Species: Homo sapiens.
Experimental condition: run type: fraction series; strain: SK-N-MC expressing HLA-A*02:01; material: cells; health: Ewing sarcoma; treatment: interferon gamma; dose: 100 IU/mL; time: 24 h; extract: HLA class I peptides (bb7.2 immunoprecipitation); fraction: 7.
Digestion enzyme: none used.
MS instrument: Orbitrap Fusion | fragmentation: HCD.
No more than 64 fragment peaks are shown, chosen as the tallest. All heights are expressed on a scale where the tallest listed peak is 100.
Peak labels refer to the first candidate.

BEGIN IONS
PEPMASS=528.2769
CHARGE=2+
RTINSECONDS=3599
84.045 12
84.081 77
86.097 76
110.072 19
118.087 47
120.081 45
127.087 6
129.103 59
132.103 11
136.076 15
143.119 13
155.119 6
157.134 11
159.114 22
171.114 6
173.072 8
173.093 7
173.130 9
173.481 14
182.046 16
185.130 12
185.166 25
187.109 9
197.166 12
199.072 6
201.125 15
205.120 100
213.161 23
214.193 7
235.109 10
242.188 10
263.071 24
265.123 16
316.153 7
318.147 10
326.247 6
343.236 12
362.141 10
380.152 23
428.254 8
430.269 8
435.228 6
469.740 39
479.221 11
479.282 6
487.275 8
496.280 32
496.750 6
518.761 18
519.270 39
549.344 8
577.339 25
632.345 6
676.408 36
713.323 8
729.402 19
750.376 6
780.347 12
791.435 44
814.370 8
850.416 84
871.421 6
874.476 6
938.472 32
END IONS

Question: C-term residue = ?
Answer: Valine, i.e. V.

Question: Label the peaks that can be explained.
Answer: immonium K-NH3 = 84.081; immonium L/I = 86.097; y1 = 118.087; immonium F = 120.081; y2-CH4SO = 201.125; a2 = 214.193; b2 = 242.188; y2 = 265.123; y3-CH4SO = 316.153; b3 = 343.236; y3-H2O = 362.141; y3 = 380.152; b4 = 430.269; TSFV internal = 435.228; b8 2+ = 469.740; y4 = 479.221; prec-CH4SO 2+ = 496.280; prec-H2O 2+ = 519.270; a5 = 549.344; b5 = 577.339; b6 = 676.408; y6 = 713.323; y7-CH4SO = 750.376; b7 = 791.435; y7 = 814.370; b8-CH4SO = 874.476; b8 = 938.472

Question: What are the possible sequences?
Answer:
1. KITSFVDM(ox)V, 99%

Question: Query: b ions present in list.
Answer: b2, b3, b4, b5, b6, b7 and b8.

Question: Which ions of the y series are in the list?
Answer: y1, y2, y3, y4, y6 and y7.

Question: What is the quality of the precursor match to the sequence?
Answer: The m/z should be 528.2757 in theory, so the error is +2.2 ppm.